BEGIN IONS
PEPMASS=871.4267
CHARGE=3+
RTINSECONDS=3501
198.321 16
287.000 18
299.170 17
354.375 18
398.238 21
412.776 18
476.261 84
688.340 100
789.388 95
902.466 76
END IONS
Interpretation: ALGGVLDSHGVDM(ox)NTNLLTPDGFPR
Conf.: fairly confident, 90%
Mods: oxidation on M13 | Mass error: -4.5 ppm | Backbone bonds with an ion: 6 of 24 | From protein: Probable 26S proteasome regulatory subunit p27 (SMACR_04845, A0A8S8ZVB1) | Residues: 44-68 | Protein's organism: Sordaria macrospora | Stretches of unproven order: A1-G4, L6-L17, P20-D21, G22-R25
Peak labels:
y4+ 476.261
y6+ 688.340
y7+ 789.388
y8+ 902.466
b4+ 299.170
b5+ 398.238

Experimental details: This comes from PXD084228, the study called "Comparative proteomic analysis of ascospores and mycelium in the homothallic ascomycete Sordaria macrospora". The analysed material came from Sordaria macrospora. The study compares the proteomes of wild-type Sordaria macrospora sexual spores (ascospores) and vegetative mycelium to understand spore stress resistance. Three biological replicates per stage were analysed by label-free quantitative LC-MS after gel fractionation of each sample. The sample: genotype: wild type; medium: SWG medium. Digested with trypsin. Instrument: Q Exactive HF (fragmentation by HCD).